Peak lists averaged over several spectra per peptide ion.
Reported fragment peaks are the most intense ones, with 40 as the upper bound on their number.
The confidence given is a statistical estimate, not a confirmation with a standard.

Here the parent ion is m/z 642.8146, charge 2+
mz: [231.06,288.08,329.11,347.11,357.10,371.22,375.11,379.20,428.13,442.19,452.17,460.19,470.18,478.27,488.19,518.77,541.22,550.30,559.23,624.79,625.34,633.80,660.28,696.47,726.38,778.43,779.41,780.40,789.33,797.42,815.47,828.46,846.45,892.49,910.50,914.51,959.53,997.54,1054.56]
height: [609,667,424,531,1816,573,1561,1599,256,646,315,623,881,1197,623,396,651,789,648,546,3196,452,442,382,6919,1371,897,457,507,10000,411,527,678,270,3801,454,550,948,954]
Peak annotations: y3 = 379.20 | y4 = 478.27 | y5 = 625.34 | y6 = 726.38 | y7 = 797.42 | y8 = 910.50 | y9 = 997.54 | y10 = 1054.56 | b2 = 231.06 | b3 = 288.08 | b4 = 375.11 | b5 = 488.19 | b6 = 559.23 | b7 = 660.28 | y7-H2O = 779.41 | y7-NH3 = 780.40 | y8-H2O = 892.49 | y10-H2O++ = 518.77 | b4-H2O = 357.10 | b5-H2O = 470.18 | b6-H2O = 541.22 | b8-H2O = 789.33 | a4 = 347.11 | a5 = 460.19 | precursor-H2O++ = 633.80
ID: DDGSLATFVGFR
Confidence: almost certain
Modified residues: none; Formula: C57H85N15O19; Share of listed intensity explained: 84%; Residues the ladder does not order: G10-R12

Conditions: organism=Zea mays. MS2 fragmentation method: CID.